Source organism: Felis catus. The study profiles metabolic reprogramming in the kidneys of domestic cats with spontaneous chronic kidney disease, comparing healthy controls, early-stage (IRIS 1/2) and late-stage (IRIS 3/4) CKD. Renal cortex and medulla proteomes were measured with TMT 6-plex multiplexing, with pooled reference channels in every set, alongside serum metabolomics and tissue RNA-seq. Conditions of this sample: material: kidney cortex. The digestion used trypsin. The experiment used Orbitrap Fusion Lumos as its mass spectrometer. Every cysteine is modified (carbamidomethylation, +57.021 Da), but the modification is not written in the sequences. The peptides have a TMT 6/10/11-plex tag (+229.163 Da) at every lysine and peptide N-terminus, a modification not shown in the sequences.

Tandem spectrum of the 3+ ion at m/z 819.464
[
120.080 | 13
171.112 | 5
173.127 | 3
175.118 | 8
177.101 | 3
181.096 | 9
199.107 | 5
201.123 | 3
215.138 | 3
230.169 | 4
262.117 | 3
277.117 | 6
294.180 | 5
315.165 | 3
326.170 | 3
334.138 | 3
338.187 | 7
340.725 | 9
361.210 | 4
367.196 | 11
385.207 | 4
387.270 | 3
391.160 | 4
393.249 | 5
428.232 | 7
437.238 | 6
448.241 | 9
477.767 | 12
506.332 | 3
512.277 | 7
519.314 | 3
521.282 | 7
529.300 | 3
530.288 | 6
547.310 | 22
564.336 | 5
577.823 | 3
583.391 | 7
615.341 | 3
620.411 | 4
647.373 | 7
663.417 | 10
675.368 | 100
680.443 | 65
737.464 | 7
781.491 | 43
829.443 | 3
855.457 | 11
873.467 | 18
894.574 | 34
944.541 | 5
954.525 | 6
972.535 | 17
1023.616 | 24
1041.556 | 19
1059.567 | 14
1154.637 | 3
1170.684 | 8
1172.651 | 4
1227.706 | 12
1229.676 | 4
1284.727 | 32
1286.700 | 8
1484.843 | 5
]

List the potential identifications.
MSVQPTVSLGGFEITPPVVLR
ID confidence: 99%

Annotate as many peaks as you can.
{"imm. F": 120.080, "int. LG": 171.112, "int. TV-CO": 173.127, "y1": 175.118, "int. PT-H2O": 181.096, "int. PT": 199.107, "int. TV": 201.123, "int. IT": 215.138, "whole tag": 230.169, "int. GGF": 262.117, "int. FE": 277.117, "int. PPV": 294.180, "int. SVQ": 315.165, "int. GFE": 334.138, "y6^2": 340.725, "b1": 361.210, "int. PTVS": 385.207, "y3": 387.270, "int. GGFE": 391.160, "int. PPVV": 393.249, "b2": 448.241, "int. PPVVL": 506.332, "a3": 519.314, "b3-H2O": 529.300, "b3": 547.310, "y5": 583.391, "a4": 647.373, "y6-NH3": 663.417, "b4": 675.368, "y6": 680.443, "y7": 781.491, "b6-H2O": 855.457, "b6": 873.467, "y8": 894.574, "a7": 944.541, "b7-H2O": 954.525, "b7": 972.535, "y9": 1023.616, "b8-H2O": 1041.556, "b8": 1059.567, "b9-H2O": 1154.637, "y10": 1170.684, "b9": 1172.651, "y11": 1227.706, "b10": 1229.676, "y12": 1284.727, "b11": 1286.700, "y14": 1484.843}

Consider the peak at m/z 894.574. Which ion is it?
m/z 894.574 is y8: the last 8 residues (ITPPVVLR), charge 1+.